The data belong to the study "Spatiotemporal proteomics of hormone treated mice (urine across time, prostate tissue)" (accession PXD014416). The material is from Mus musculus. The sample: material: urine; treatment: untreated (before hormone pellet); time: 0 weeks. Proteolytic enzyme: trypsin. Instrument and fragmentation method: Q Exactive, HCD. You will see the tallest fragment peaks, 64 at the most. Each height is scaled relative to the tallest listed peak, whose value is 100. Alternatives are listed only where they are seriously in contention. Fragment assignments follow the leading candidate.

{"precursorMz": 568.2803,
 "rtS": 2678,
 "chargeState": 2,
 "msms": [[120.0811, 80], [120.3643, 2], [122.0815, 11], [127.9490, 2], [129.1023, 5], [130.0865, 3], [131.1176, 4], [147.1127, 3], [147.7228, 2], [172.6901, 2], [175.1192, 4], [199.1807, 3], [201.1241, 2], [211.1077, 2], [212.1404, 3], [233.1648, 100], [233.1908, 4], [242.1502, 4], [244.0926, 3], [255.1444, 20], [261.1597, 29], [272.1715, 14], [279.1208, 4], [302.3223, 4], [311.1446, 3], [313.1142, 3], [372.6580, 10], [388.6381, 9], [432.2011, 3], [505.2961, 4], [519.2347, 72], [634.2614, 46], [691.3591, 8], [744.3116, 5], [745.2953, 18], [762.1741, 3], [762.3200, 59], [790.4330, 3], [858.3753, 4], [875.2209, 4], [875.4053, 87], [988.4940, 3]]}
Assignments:
120.0811 F immonium
175.1192 y1
233.1648 a2
242.1502 int. IQ
244.0926 int. QD
255.1444 y2-NH3
261.1597 b2
272.1715 y2
372.6580 y6-H2O 2+
432.2011 y3
519.2347 y4
634.2614 y5
744.3116 y6-H2O
745.2953 y6-NH3
762.3200 y6
858.3753 y7-NH3
875.4053 y7
988.4940 y8
Candidate: FIIQDSC[Carbamidomethyl]PR [99%]
Modifications: carbamidomethylation on C7
Chemical formula: C49H78N14O15S
Monoisotopic mass: 1134.5492 Da
Mass error: -2.8 ppm
Intensity explained: 86%
Backbone bonds with an ion: 8 of 8
Source protein: Uromodulin (Umod, Q91X17)
Protein positions: 522-530
Organism: Mus musculus
Precursor neutral mass: 1134.546 Da